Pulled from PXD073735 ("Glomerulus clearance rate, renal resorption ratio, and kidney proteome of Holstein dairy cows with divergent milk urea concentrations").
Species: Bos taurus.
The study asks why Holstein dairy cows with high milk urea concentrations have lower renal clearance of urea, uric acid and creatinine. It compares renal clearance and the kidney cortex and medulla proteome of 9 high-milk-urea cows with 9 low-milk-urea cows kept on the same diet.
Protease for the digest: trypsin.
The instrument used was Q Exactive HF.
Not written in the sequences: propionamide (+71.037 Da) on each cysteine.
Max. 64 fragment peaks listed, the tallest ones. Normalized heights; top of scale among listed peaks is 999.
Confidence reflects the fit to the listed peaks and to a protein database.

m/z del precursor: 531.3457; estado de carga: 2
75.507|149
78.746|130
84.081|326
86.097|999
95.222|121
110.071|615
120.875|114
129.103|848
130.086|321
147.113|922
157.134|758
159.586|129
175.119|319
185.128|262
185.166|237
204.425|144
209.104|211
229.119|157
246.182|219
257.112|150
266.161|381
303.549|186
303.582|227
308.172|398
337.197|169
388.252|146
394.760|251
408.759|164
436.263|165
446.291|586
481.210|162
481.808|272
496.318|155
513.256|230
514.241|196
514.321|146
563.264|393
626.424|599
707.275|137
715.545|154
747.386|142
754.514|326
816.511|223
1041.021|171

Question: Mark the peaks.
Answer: 84.081 -> imm K-NH3 | 86.097 -> imm L/I | 110.071 -> imm H | 129.103 -> y1-H2O+ | 130.086 -> y1-NH3+ | 147.113 -> y1+ | 209.104 -> int AH | 246.182 -> y2+ | 266.161 -> int HK | 308.172 -> b3+ | 337.197 -> int AHK | 408.759 -> b8++ | 436.263 -> b4+ | 446.291 -> y8++ | 481.808 -> y9++ | 626.424 -> y6+ | 754.514 -> y7+ | 816.511 -> b8+

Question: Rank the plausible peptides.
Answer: VAHKPAVLVK (confidence 0.99)

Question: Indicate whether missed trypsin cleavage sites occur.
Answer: No missed cleavages.

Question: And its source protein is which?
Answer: Dihydroorotate dehydrogenase (quinone), mitochondrial (DHODH, Q5E9W3), residues 245 to 254.